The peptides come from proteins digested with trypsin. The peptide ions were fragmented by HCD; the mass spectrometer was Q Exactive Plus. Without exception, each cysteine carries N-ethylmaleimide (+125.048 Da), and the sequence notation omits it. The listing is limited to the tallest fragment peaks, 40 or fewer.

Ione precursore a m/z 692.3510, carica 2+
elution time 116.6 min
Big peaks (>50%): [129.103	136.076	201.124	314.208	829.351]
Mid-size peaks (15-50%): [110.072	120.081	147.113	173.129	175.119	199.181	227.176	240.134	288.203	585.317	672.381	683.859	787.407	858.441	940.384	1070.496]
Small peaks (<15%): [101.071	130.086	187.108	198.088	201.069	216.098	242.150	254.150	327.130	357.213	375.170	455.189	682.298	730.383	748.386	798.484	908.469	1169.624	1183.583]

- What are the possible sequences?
  1. SILLQPNQDCK [99%]

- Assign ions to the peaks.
  101.07 [imm Q]; 129.10 [y_1-H2O]; 130.09 [y_1-NH3]; 147.11 [y_1]; 173.13 [a_2]; 201.12 [b_2]; 314.21 [b_3]; 375.17 [y_2]; 455.19 [PNQD internal]; 829.35 [y_6]; 940.38 [y_7-NH3]; 1070.50 [y_8]; 1183.58 [y_9]

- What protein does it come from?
  Sarcolemmal membrane-associated protein (CG17494-RB, B5RJH6), residues 256 to 266 (shared; other genes: 1).

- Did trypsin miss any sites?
  Missed sites: 0.

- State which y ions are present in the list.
  y1, y2, y6, y8 and y9.

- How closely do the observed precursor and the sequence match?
  Against the calculated m/z of 692.3505, the error is +0.8 ppm.